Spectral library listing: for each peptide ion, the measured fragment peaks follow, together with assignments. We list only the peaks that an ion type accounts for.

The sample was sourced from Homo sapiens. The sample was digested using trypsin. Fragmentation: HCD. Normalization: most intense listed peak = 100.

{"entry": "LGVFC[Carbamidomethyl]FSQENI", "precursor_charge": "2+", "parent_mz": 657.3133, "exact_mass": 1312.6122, "data": [[101.071, 31, "imm Q"], [102.055, 37, "imm E"], [120.081, 100, "imm F"], [132.102, 32, "y1"], [133.043, 11, "imm C(cam)"], [143.118, 13, "a2"], [171.112, 16, "b2"], [228.134, 5, "y2-H2O"], [229.118, 23, "y2-NH3"], [242.185, 5, "a3"], [246.144, 20, "y2"], [270.180, 25, "b3"], [304.164, 6, "internal GVF"], [345.140, 7, "internal SQE"], [357.175, 5, "y3-H2O"], [389.253, 9, "a4"], [395.137, 4, "internal C[Carbamidomethyl]FS"], [417.247, 8, "b4"], [455.174, 7, "internal FC[Carbamidomethyl]F"], [464.195, 5, "internal GVFC[Carbamidomethyl]"], [492.207, 4, "internal FSQE"], [542.207, 5, "internal FC[Carbamidomethyl]FS"], [577.278, 6, "b5"], [724.346, 7, "b6"], [1068.484, 5, "b9"]]}
Conf.: very strong

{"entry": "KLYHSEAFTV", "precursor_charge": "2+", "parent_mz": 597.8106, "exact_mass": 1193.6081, "data": [[84.045, 17, "imm E-H2O"], [84.081, 66, "imm K-NH3"], [86.097, 64, "imm L/I"], [101.108, 4, "a1"], [102.055, 12, "imm E"], [110.071, 32, "imm H"], [118.086, 33, "y1"], [120.081, 100, "imm F"], [136.076, 17, "imm Y"], [191.118, 5, "internal AF-CO"], [201.123, 16, "y2-H2O"], [217.082, 5, "internal SE"], [219.113, 4, "internal AF"], [219.134, 66, "y2"], [221.128, 9, "internal FT-CO"], [224.176, 3, "b2-H2O"], [225.098, 4, "internal HS"], [242.186, 3, "b2"], [249.123, 8, "internal FT"], [270.109, 3, "internal SEA-H2O"], [288.119, 8, "internal SEA"], [301.129, 11, "internal YH"], [379.695, 3, "b6 2+"], [387.238, 3, "b3-H2O"], [388.160, 4, "internal YHS"], [405.250, 3, "b3"], [415.213, 7, "b7 2+"], [425.178, 5, "internal HSEA"], [488.746, 5, "b8 2+"], [542.310, 9, "b4"], [758.382, 5, "b6"], [801.420, 6, "a7"], [811.406, 6, "b7-H2O"], [812.395, 6, "b7-NH3"], [829.419, 20, "b7"], [948.498, 4, "a8"], [958.475, 6, "b8-H2O"], [976.489, 15, "b8"], [1059.528, 4, "b9-H2O"], [1077.539, 3, "b9"]]}
Conf.: very strong